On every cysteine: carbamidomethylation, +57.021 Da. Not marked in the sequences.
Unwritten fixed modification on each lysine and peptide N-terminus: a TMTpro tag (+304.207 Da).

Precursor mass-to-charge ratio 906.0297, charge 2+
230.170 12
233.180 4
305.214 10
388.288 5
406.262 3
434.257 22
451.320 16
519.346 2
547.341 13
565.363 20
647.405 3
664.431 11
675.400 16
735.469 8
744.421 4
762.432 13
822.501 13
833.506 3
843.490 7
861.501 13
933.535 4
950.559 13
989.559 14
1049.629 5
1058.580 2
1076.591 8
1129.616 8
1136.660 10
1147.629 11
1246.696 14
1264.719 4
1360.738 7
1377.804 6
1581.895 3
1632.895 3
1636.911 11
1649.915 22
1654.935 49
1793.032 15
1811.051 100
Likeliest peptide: ELQSVQSAVNK
Est. probability: 0.99
Mods: only the fixed ones
Precursor mass error: +0.2 ppm
Bond coverage: 10 of 10
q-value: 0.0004
Protein: Titin (TTN, A0A9F5I8Y1)
Position in protein: 4886-4896
Species: Python bivittatus
Observed mass: 1810.045 Da
Labelled peaks:
451.320 → y1
565.363 → y2
664.431 → y3
735.469 → y4
822.501 → y5
950.559 → y6
1049.629 → y7
1136.660 → y8
1264.719 → y9
1377.804 → y10
434.257 → b1
547.341 → b2
675.400 → b3
762.432 → b4
861.501 → b5
989.559 → b6
1076.591 → b7
1147.629 → b8
1246.696 → b9
1360.738 → b10
933.535 → y6-NH3
744.421 → b4-H2O
843.490 → b5-H2O
1058.580 → b7-H2O
1129.616 → b8-H2O
406.262 → a1
519.346 → a2
647.405 → a3
833.506 → a5
1811.051 → parent
305.214 → tag ion

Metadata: The sample under study is from Python bivittatus. The sample: material: heart ventricle tissue; mixed: pooled feeding timepoints (TMT multiplex). Protein cleavage by trypsin. The experiment used Q Exactive HF-X as its mass spectrometer. Charge deconvolution was applied to those fragments whose charge was readable.